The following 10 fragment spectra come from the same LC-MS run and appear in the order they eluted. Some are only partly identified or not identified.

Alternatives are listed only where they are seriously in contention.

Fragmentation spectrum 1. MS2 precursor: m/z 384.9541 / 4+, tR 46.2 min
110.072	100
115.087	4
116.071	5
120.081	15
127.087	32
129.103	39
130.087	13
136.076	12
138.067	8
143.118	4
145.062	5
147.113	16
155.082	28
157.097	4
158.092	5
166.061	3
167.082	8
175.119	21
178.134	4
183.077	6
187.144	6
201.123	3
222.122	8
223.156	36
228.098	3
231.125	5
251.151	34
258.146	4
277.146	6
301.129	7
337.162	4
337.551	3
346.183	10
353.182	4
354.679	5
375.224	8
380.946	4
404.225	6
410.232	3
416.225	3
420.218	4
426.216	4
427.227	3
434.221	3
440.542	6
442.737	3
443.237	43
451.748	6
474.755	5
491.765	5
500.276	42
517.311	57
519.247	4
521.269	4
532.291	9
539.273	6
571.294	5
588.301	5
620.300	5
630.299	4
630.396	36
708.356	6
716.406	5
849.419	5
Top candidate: VGSTENIKHQPGGGR - 99%
Modifications: none
Measured neutral mass: 1535.787 Da
Matched peaks:
| m/z | ion |
|---|---|
| 110.072 | imm H |
| 129.103 | a2 |
| 157.097 | b2 |
| 158.092 | y1-NH3 |
| 175.119 | y1 |
| 222.122 | y5 2+ |
| 346.183 | y4 |
| 354.679 | y7 2+ |
| 443.237 | y5 |
| 532.291 | y10 2+ |
| 539.273 | b10-NH3 2+ |
| 571.294 | y6 |
| 588.301 | y11-NH3 2+ |
| 708.356 | y7 |

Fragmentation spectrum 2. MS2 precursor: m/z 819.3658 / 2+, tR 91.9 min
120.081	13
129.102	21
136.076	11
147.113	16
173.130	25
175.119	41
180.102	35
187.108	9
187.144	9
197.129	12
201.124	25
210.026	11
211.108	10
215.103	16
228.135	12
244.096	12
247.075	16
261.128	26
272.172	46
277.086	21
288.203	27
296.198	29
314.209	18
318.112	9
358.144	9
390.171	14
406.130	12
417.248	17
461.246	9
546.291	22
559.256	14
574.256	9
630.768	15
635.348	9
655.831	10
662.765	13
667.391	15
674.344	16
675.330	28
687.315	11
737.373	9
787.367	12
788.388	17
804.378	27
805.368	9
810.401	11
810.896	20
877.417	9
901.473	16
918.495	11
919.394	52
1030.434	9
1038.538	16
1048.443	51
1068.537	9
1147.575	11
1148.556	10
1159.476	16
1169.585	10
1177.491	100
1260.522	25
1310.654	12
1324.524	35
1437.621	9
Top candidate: LSLM(ox)EEDEEEELR - 99%
Modifications: oxidation on M4
Measured neutral mass: 1636.717 Da
Matched peaks:
| m/z | ion |
|---|---|
| 173.130 | a2 |
| 175.119 | y1 |
| 201.124 | b2 |
| 261.128 | internal-LM(ox) |
| 277.086 | internal-M(ox)E |
| 288.203 | y2 |
| 296.198 | b3-H2O |
| 314.209 | b3 |
| 390.171 | internal-LM(ox)E |
| 406.130 | internal-M(ox)EE |
| 417.248 | y3 |
| 461.246 | b4 |
| 546.291 | y4 |
| 630.768 | y10-CH4SO 2+ |
| 662.765 | y10 2+ |
| 675.330 | y5 |
| 787.367 | parent-CH4SO 2+ |
| 804.378 | y6 |
| 919.394 | y7 |
| 1030.434 | y8-H2O |
| 1048.443 | y8 |
| 1159.476 | y9-H2O |
| 1177.491 | y9 |
| 1260.522 | y10-CH4SO |
| 1324.524 | y10 |
| 1437.621 | y11 |

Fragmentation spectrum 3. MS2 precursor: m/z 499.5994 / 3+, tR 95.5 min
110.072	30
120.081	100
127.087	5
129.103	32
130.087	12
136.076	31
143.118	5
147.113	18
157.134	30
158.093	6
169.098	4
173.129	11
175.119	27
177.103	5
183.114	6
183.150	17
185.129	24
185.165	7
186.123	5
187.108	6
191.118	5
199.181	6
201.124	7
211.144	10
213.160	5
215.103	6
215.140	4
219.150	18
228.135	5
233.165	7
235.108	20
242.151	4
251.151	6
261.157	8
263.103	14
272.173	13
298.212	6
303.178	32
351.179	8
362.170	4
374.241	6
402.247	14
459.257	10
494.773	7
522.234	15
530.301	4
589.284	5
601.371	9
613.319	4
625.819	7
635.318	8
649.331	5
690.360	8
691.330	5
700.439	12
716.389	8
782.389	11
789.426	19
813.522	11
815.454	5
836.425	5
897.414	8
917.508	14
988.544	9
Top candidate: VFDFAGEEVRVTK - 90%
Modifications: none
Measured neutral mass: 1495.776 Da
Matched peaks:
| m/z | ion |
|---|---|
| 120.081 | imm F |
| 129.103 | y1-H2O |
| 130.087 | y1-NH3 |
| 147.113 | y1 |
| 219.150 | a2 |
| 362.170 | b3 |
| 459.257 | y8 2+ |
| 494.773 | y9 2+ |
| 625.819 | y11 2+ |
| 690.360 | y12-H2O 2+ |
| 917.508 | y8 |
| 988.544 | y9 |

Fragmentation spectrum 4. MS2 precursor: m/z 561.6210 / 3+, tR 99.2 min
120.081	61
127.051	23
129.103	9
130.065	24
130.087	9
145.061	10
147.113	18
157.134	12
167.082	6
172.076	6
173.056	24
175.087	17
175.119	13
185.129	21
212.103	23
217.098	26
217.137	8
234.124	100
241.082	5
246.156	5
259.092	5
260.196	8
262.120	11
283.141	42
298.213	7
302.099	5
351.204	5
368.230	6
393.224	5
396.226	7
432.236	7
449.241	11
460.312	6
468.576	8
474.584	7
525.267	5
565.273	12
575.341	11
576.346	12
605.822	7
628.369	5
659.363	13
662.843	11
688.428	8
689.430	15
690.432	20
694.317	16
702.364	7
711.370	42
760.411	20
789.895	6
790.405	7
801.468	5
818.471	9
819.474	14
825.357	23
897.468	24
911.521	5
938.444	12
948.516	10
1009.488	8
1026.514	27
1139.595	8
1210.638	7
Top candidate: NFPNAIEHTVQWAR - 99%
Modifications: none
Measured neutral mass: 1681.841 Da
Matched peaks:
| m/z | ion |
|---|---|
| 120.081 | imm F |
| 157.134 | internal-AI-CO |
| 175.119 | y1 |
| 185.129 | internal-AI |
| 212.103 | internal-PN |
| 234.124 | a2 |
| 246.156 | y2 |
| 262.120 | b2 |
| 283.141 | internal-PNA |
| 396.226 | internal-PNAI |
| 432.236 | y3 |
| 449.241 | y7 2+ |
| 474.584 | y12 3+ |
| 525.267 | internal-PNAIE |
| 605.822 | y10 2+ |
| 659.363 | y5 |
| 662.843 | y11 2+ |
| 702.364 | y12-H2O 2+ |
| 711.370 | y12 2+ |
| 760.411 | y6 |
| 897.468 | y7 |
| 1009.488 | y8-NH3 |
| 1026.514 | y8 |
| 1139.595 | y9 |
| 1210.638 | y10 |

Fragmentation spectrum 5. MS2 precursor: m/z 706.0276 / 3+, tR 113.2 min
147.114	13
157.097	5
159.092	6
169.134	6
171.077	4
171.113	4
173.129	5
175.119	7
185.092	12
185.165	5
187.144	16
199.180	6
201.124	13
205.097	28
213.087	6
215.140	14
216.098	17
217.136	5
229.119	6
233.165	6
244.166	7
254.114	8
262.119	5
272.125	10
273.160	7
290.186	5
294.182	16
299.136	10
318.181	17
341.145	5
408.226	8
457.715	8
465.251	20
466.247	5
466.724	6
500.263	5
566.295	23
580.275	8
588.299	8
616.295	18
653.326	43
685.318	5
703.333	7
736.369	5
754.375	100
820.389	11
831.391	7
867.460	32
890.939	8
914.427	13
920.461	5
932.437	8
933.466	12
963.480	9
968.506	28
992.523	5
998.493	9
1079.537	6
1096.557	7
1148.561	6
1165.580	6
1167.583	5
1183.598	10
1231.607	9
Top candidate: FGIPSSSSGLSQTLTSTGNFK - 99%
Modifications: none
Measured neutral mass: 2115.061 Da
Matched peaks:
| m/z | ion |
|---|---|
| 147.114 | y1 |
| 157.097 | internal-PS-CO |
| 171.113 | internal-GI |
| 173.129 | internal-LS-CO |
| 185.092 | internal-PS |
| 187.144 | internal-TL-CO |
| 201.124 | internal-LS |
| 205.097 | b2 |
| 215.140 | internal-TL |
| 216.098 | internal-SQ |
| 254.114 | internal-PSS-H2O |
| 262.119 | internal-NF |
| 272.125 | internal-PSS |
| 290.186 | a3 |
| 294.182 | y2 |
| 318.181 | b3 |
| 408.226 | y3 |
| 465.251 | y4 |
| 566.295 | y5 |
| 653.326 | y6 |
| 736.369 | y7-H2O |
| 754.375 | y7 |
| 820.389 | b9 |
| 867.460 | y8 |
| 890.939 | y18-H2O 2+ |
| 933.466 | b10 |
| 968.506 | y9 |
| 1079.537 | y10-NH3 |
| 1096.557 | y10 |
| 1148.561 | b12 |
| 1165.580 | y11-H2O |
| 1183.598 | y11 |
| 1231.607 | b13-H2O |

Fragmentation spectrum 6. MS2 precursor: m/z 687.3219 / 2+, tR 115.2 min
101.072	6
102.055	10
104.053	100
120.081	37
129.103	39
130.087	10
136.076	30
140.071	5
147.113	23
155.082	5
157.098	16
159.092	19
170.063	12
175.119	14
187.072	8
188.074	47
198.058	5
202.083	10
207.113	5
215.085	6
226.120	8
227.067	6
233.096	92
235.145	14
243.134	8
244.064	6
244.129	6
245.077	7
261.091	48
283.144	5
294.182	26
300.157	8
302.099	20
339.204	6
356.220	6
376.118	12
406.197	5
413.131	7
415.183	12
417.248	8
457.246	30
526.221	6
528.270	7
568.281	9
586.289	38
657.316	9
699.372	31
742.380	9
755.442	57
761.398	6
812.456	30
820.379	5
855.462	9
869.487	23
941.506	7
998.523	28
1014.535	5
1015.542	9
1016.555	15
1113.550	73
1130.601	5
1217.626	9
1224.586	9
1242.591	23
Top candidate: MEDGELIEYFK - 99%
Modifications: none
Measured neutral mass: 1372.629 Da
Matched peaks:
| m/z | ion |
|---|---|
| 102.055 | imm E |
| 104.053 | imm M |
| 120.081 | imm F |
| 129.103 | y1-H2O |
| 130.087 | y1-NH3 |
| 136.076 | imm Y |
| 147.113 | y1 |
| 187.072 | internal-GE |
| 227.067 | internal-ED-H2O |
| 233.096 | a2 |
| 243.134 | internal-EL |
| 245.077 | internal-ED |
| 261.091 | b2 |
| 294.182 | y2 |
| 300.157 | internal-GEL |
| 302.099 | internal-EDG |
| 356.220 | internal-ELI |
| 376.118 | b3 |
| 406.197 | internal-IEY |
| 415.183 | internal-DGEL |
| 457.246 | y3 |
| 568.281 | y4-H2O |
| 586.289 | y4 |
| 699.372 | y5 |
| 812.456 | y6 |
| 941.506 | y7 |
| 998.523 | y8 |
| 1113.550 | y9 |
| 1224.586 | y10-H2O |
| 1242.591 | y10 |

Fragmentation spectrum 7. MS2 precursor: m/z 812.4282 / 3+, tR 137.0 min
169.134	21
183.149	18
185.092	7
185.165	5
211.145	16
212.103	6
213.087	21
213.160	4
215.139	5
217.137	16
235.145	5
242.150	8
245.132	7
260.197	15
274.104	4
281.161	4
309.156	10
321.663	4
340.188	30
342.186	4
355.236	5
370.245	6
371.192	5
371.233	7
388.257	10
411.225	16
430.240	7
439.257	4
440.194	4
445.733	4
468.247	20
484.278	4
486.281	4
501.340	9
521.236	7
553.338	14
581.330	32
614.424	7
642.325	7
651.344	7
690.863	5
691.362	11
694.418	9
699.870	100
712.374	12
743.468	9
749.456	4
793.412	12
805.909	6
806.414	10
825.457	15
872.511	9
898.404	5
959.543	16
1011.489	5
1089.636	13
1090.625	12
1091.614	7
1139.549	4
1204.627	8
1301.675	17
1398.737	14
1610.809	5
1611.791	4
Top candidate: LMPLEAGIPDPPNMSEELIQLK - 99%
Modifications: none
Measured neutral mass: 2434.263 Da
Matched peaks:
| m/z | ion |
|---|---|
| 183.149 | internal-PL-CO |
| 185.092 | internal-PD-CO |
| 211.145 | internal-PL |
| 212.103 | internal-PN |
| 213.087 | internal-PD |
| 217.137 | a2 |
| 242.150 | internal-IQ |
| 245.132 | b2 |
| 260.197 | y2 |
| 309.156 | internal-PPN |
| 340.188 | internal-PLE |
| 342.186 | b3 |
| 355.236 | internal-LIQ |
| 370.245 | y3-H2O |
| 371.192 | internal-LEAG |
| 371.233 | y3-NH3 |
| 388.257 | y3 |
| 411.225 | internal-PLEA |
| 440.194 | internal-PPNM |
| 468.247 | internal-PLEAG |
| 484.278 | internal-ELIQ |
| 501.340 | y4 |
| 521.236 | internal-PDPPN |
| 581.330 | internal-PLEAGI |
| 614.424 | y5 |
| 651.344 | y11 2+ |
| 690.863 | y12-H2O 2+ |
| 691.362 | y12-NH3 2+ |
| 699.870 | y12 2+ |
| 712.374 | b7 |
| 743.468 | y6 |
| 805.909 | y14 2+ |
| 806.414 | parent-H2O 3+ |
| 825.457 | b8 |
| 872.511 | y7 |
| 959.543 | y8 |
| 1204.627 | y10 |
| 1301.675 | y11 |
| 1398.737 | y12 |
| 1610.809 | y14 |

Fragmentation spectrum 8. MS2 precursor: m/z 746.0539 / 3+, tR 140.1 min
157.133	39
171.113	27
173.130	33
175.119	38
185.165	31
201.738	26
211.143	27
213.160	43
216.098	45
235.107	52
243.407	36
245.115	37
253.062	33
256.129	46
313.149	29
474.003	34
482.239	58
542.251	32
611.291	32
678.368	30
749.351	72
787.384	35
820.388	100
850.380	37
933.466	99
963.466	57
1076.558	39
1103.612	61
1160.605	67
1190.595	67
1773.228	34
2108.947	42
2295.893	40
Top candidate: DFPHAGPQLLGGILADEMGLGK - 90%
Modifications: none
Measured neutral mass: 2235.140 Da
Matched peaks:
| m/z | ion |
|---|---|
| 171.113 | internal-LG |
| 235.107 | a2 |
| 482.239 | b9 2+ |
| 749.351 | y7 |
| 820.388 | y8 |
| 850.380 | b8 |
| 933.466 | y9 |
| 963.466 | b9 |
| 1076.558 | b10 |
| 1160.605 | y12 |
| 1190.595 | b12 |

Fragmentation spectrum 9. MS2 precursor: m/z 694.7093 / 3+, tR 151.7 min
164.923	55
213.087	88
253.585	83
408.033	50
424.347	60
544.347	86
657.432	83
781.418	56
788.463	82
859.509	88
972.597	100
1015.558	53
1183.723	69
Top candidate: SDPDVGPTMPLLAMLLNGLK - 90%
Modifications: none
Measured neutral mass: 2081.106 Da
Matched peaks:
| m/z | ion |
|---|---|
| 213.087 | internal-DP |
| 544.347 | y5 |
| 657.432 | y6 |
| 859.509 | y8 |
| 972.597 | y9 |

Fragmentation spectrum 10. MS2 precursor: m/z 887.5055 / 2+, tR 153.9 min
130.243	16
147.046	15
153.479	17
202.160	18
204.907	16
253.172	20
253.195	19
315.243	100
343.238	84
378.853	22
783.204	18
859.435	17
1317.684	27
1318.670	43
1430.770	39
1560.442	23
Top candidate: KTILFIDEIHRFNK - 60%
Measured neutral mass: 1772.996 Da
Matched peaks:
| m/z | ion |
|---|---|
| 315.243 | a3 |
| 343.238 | b3 |
| 1318.670 | y10 |

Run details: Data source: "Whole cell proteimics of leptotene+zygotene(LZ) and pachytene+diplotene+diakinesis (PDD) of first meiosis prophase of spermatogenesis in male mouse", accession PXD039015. Organism(s): Mus musculus. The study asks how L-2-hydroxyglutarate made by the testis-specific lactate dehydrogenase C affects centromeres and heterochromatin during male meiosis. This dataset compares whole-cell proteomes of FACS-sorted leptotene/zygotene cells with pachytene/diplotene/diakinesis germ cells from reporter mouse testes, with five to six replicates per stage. Protease: trypsin. Mass spectrometer: Q Exactive Plus. Fragmentation method: HCD.